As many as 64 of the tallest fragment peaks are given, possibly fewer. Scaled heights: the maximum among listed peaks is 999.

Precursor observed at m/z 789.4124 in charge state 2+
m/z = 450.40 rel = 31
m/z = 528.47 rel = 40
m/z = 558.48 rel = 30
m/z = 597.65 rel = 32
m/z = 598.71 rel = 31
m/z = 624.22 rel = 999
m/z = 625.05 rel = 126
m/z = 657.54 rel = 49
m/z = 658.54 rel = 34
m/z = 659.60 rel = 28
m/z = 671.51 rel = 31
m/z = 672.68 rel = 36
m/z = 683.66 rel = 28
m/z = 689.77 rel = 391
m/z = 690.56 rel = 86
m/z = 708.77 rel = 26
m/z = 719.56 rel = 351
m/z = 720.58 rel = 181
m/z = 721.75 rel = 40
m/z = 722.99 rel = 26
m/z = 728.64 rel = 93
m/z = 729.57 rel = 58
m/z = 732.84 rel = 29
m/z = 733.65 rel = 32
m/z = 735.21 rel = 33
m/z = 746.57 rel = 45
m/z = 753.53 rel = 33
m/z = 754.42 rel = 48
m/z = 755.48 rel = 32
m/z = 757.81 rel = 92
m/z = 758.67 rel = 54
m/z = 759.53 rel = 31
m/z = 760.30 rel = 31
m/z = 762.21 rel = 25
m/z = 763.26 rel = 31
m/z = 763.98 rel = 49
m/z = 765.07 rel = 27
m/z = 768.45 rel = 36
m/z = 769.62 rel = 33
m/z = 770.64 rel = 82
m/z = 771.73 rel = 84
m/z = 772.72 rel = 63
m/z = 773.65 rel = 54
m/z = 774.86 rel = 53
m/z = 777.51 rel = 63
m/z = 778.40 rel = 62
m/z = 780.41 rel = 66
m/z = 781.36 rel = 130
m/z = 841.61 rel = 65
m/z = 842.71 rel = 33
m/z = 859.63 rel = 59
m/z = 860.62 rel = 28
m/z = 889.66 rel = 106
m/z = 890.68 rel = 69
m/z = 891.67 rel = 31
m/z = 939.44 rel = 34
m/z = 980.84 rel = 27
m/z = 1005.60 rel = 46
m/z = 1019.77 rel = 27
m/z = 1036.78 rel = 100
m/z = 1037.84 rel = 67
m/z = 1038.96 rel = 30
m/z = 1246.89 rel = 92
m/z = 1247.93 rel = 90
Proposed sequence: ISMPIM(+15.99)VAPTAFQR, highly likely
Calculated monoisotopic mass: 1576.8106 Da
Error: -0.2 ppm
Share of listed intensity explained: 59%
Bond coverage: 6 of 13
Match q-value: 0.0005
Protein's organism: Selaginella moellendorffii
Neutral mass: 1576.810 Da
Order taken from the database: I1-S2, P4-I5, V7-A8, P9-A11, F12-R14
Fragment assignments:
ion	m/z
y3 +FQR	450.40
y6 +PTA	719.56
y8 +VA	889.66
y9 +M(+15.99)	1036.78
y11 +PI	1246.89
y11++	624.22
y12++ +M	689.77
b8	859.63
y9-NH3	1019.77
b6-H2O	671.51
b7-H2O	770.64
b8-H2O	841.61
p-NH3++	781.36
y6 isotope	720.58
b8-H2O isotope	842.71
b8 isotope	860.62
y8 isotope	890.68
y9 isotope	1037.84
y11 isotope	1247.93

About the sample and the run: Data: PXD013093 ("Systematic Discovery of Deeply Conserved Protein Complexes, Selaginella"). Taxon: Selaginella moellendorffii. The sample: run type: fraction series; material: green tissue; extract: native protein extract, size exclusion chromatography; fraction: SEC fraction 20. Digestion enzyme: trypsin. Instrument | Orbitrap Fusion Lumos. Expect fragment mass errors of up to 0.5 m/z.